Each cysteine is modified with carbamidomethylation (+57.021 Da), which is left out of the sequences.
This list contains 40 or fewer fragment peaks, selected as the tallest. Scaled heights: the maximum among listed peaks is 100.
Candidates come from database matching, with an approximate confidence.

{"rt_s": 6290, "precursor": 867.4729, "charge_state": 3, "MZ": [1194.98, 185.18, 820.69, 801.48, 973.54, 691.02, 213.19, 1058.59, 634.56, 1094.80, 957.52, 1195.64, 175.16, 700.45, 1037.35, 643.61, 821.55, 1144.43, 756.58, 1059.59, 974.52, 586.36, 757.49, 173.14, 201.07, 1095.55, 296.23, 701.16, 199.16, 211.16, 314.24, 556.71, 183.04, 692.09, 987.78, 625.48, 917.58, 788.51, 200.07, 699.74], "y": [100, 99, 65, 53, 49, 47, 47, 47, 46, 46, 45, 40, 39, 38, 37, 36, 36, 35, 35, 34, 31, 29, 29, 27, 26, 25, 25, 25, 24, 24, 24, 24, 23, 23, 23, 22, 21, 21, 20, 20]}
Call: LVTVDVADRFLEALTGVTNPEGKR [high]
Monoisotopic mass: 2599.3970 Da
Cleavages seen: 11 of 23
Protein match: GMP synthase [glutamine-hydrolyzing] (guaA, A0QSV0)
Taxon: Mycolicibacterium smegmatis
Stretches of unproven order: L1-V2, A7-L14, G16-V17, P20-K23
Peak assignments:
175.16	y1
185.18	a2
213.19	b2
296.23	b3-H2O
314.24	b3
586.36	y5
700.45	y6
801.48	y7
957.52	y9
987.78	y18 2+
1037.35	y19 2+
1058.59	y10
1059.59	y10 13C
1094.80	y20 2+
1144.43	y21 2+
1194.98	y22 2+

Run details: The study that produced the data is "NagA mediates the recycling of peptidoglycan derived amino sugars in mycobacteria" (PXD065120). The biological source of the sample is Mycolicibacterium smegmatis. The sample: material: whole cells; medium: Middlebrook 7H9; time: mid-exponential phase (OD600 0.8); genotype: wild type. Peptides were produced with trypsin as the protease. Data acquired on Orbitrap Fusion. Fragment m/z values are accurate only to about 0.5.